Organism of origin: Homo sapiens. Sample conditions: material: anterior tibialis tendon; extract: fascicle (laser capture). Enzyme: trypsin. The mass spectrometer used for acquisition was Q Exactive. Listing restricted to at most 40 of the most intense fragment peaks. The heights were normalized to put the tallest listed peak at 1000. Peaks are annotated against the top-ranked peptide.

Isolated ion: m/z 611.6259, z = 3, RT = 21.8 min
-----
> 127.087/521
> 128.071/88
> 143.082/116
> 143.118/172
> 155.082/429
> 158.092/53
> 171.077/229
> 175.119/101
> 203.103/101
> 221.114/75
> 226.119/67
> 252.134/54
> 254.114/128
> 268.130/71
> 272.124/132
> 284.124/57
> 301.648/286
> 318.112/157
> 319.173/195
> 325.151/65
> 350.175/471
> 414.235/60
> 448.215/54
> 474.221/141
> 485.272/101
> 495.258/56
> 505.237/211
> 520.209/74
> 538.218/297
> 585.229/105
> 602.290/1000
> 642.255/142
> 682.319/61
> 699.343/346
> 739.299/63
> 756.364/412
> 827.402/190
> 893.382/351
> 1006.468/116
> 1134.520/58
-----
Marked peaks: 175.119 is y1; 319.173 is y3; 448.215 is y4; 505.237 is y5; 602.290 is y6; 301.648 is y6²⁺; 699.343 is y7; 350.175 is y7²⁺; 756.364 is y8; 827.402 is y9; 155.082 is b2; 268.130 is b3; 325.151 is b4; 585.229 is b6; 642.255 is b7; 893.382 is b10; 1006.468 is b11; 1134.520 is b13; 158.092 is y1-NH3; 682.319 is y7-NH3; 127.087 is a2; 143.082 is int. P[+15.9949]G-CO; 171.077 is int. P[+15.9949]G; 226.119 is int. AGP; 252.134 is int. GPP; 284.124 is int. P[+15.9949]GP[+15.9949]; 318.112 is int. GP[+15.9949]M[+15.9949]
ID: GPP[+15.9949]GP[+15.9949]M[+15.9949]GPPGLAGPPGESGR, unlikely; else GPP[+15.9949]GP[+15.9949]M[+15.9949]GPPGIAGPPGESGR, unlikely; else GP[+15.9949]P[+15.9949]GPM[+15.9949]GPPGLAGPPGESGR, unlikely
Observed mass: 1831.856 Da